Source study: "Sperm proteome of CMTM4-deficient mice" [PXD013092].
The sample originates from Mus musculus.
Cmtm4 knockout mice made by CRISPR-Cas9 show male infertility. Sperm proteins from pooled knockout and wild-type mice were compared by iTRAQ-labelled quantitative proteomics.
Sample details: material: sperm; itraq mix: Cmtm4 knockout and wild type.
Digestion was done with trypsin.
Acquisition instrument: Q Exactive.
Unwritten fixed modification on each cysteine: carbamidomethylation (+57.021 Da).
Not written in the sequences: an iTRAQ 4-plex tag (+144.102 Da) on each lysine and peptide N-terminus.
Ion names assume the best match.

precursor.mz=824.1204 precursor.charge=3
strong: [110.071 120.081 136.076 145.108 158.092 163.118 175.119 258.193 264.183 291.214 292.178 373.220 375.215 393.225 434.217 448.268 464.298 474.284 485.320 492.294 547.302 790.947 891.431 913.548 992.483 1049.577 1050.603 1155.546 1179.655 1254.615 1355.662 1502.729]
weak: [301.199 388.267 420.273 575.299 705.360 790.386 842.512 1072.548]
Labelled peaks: y1+ 175.119; y7+ 842.512; y8+ 913.548; y9+ 1050.603; y10+ 1179.655; y12++ 790.947; y17++ 1049.577; b1+ 258.193; b2+ 373.220; y1-NH3+ 158.092; y8-H2O++ 448.268; imm. H 110.071; imm. F 120.081; intact tag 145.108
Peptide matches: {"IN(deam)GVFVDKEEHAQVVELVR": 0.90}
Modifications: deamidation on N2 | Error: -3.1 ppm | Explained intensity: 39% | Source protein: Na(+)/H(+) exchange regulatory cofactor NHE-RF3 (Pdzk1, Q9JIL4) | Measured neutral mass: 2469.339 Da